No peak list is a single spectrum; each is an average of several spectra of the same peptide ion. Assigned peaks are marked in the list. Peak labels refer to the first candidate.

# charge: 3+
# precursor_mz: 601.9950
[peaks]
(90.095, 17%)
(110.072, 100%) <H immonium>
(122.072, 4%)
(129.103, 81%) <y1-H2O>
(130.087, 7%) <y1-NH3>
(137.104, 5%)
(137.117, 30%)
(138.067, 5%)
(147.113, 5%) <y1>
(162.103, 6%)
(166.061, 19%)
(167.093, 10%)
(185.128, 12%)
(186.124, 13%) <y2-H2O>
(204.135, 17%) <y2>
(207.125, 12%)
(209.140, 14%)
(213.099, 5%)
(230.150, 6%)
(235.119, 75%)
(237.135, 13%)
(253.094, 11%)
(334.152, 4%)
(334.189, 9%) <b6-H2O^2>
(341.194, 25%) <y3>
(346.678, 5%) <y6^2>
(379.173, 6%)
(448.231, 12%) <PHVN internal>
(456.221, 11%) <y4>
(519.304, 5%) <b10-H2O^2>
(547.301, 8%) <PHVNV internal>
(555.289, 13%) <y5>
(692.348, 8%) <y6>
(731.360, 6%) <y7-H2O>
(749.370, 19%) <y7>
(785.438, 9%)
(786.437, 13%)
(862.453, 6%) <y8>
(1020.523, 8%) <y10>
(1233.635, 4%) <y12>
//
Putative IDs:
1) TK[Label:13C(6)15N(2)]PHVNVGTIGHVDHGK - confident
PTMs: a heavy SILAC label on K2 | Calculated monoisotopic mass: 1802.9631 Da | Share of listed intensity explained: 57%

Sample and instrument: In terms of species, the sample is from Escherichia coli. The peptide ions were fragmented by HCD.